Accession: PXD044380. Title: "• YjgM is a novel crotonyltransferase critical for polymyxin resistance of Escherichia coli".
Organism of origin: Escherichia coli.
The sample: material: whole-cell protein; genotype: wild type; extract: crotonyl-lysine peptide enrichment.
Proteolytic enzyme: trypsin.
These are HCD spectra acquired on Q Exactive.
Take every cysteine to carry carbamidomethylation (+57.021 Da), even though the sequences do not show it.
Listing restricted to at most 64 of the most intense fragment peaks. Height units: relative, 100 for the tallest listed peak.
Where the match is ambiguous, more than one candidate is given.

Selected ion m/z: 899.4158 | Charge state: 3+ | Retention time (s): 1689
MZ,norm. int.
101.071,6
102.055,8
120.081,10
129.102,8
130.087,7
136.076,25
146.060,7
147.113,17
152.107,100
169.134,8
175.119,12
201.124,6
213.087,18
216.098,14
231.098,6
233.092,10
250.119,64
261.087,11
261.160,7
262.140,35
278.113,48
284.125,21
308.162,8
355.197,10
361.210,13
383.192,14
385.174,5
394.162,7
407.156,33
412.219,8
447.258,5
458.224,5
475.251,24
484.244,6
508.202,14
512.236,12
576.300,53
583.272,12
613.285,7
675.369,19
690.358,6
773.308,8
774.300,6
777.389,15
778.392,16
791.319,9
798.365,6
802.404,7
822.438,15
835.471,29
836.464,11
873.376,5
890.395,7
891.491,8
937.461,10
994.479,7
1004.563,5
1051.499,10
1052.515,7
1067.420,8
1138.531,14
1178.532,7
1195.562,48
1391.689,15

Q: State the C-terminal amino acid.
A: Lysine, i.e. K.

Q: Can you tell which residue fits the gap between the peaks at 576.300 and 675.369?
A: Delta = 99.069; match: valine (V) (residue mass 99.068).

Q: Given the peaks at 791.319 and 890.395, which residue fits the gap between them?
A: The match is valine (V): gap 99.076, residue mass 99.068.

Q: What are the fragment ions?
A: 101.071 imm Q; 102.055 imm E; 120.081 imm F; 129.102 y1-18; 130.087 y1-17; 136.076 imm Y; 147.113 y1; 201.124 internal VT; 213.087 internal PD; 216.098 internal SQ; 231.098 internal ET; 250.119 a2; 261.087 b2-17; 262.140 y2; 278.113 b2; 284.125 internal PDA; 361.210 y3; 383.192 internal PDAV; 385.174 internal TPDA; 394.162 internal YET; 407.156 b3; 412.219 internal SQK(cr); 458.224 y4-17; 475.251 y4; 508.202 b4; 512.236 internal PDAVE; 576.300 y5; 583.272 internal PDAVEA; 675.369 y6; 773.308 b7-18; 774.300 b7-17; 791.319 b7; 822.438 y7; 873.376 b8-17; 890.395 b8; 937.461 y8; 1051.499 y9; 1138.531 y10; 1178.532 y11-17; 1195.562 y11; 1391.689 y12

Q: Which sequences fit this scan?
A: NYETPDAVEASQK(cr)GSNDFVTNVDK (0.99)